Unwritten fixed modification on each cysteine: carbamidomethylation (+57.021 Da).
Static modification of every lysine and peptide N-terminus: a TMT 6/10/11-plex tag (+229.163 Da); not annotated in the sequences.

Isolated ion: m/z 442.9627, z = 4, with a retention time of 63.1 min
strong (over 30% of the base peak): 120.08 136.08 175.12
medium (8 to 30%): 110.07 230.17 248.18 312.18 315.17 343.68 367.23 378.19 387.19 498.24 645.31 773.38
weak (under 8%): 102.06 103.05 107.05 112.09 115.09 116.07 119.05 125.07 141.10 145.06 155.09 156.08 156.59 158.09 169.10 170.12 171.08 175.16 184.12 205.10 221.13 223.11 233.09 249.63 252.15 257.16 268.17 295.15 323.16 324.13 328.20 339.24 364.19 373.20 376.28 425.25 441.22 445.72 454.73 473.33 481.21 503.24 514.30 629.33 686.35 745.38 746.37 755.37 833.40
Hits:
- HFDGSYSTFGEHR (prob. 0.99)
Modifications: only the fixed ones | Calculated monoisotopic mass: 1767.8168 Da | Precursor mass error: +2.8 ppm | Bond coverage: 11 of 12 | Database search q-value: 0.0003 | Organism: Bos taurus | Neutral mass: 1767.822 Da | Order taken from the database: S7-T8
Matched peaks: imm(E) at 102.06, imm(H) at 110.07, imm(R-17) at 112.09, imm(F) at 120.08, imm(Y) at 136.08, int(GS) at 145.06, y2^2 at 156.59, y1-17 at 158.09, y1 at 175.12, b1^2 at 184.12, int(FG) at 205.10, whole tag at 230.17, y4^2 at 249.63, y2-17 at 295.15, y2 at 312.18, b3^2 at 315.17, y5^2 at 323.16, int(GEH) at 324.13, a1 at 339.24, b4^2 at 343.68, b1 at 367.23, b5-18^2 at 378.19, b5^2 at 387.19, y3 at 441.22, y4-17 at 481.21, y4 at 498.24, b7-18^2 at 503.24, b2 at 514.30, b3 at 629.33, y5 at 645.31, b4 at 686.35, a5 at 745.38, b5-18 at 755.37, b5 at 773.38, y7 at 833.40

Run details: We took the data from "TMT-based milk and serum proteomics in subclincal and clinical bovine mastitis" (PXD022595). The sample was prepared from Bos taurus. Experimental condition: material: serum. For digestion, trypsin was used. Run on Q Exactive.